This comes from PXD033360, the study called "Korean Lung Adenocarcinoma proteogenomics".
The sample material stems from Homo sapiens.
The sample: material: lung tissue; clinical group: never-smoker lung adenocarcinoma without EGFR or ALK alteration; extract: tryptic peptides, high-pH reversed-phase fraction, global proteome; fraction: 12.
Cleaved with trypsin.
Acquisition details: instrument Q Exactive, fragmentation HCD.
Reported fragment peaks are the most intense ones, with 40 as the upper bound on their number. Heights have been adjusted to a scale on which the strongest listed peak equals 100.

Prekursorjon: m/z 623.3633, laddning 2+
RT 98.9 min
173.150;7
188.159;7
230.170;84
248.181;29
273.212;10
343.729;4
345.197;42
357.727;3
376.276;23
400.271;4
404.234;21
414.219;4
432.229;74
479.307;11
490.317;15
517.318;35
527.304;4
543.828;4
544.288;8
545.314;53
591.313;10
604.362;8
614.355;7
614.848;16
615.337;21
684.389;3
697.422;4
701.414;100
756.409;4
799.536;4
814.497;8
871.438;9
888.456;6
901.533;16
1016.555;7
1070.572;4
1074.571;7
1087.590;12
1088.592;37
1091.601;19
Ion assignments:
230.17,cleaved tag
345.20,b1
376.28,y1
404.23,a2
414.22,b2-H2O
432.23,b2
490.32,y2
517.32,a3
527.30,b3-H2O
545.31,b3
604.36,y3
614.36,parent-H2O^2+
614.85,parent-NH3^2+
684.39,y4-NH3
701.41,y4
756.41,b5
814.50,y5
901.53,y6
Top hit: [+229.1629]-DSLPNNK[+229.1629] - 0.99
Chemical formula: C48[13C]8H94N12[15N]2O17
Calculated mass: 1244.7130 Da
Error: -0.8 ppm
Bond coverage: 6 of 6
Protein: Regulator of nonsense transcripts 2 (UPF2, Q9HAU5)
Species: Homo sapiens
Precursor neutral mass: 1244.712 Da
Order taken from the database: none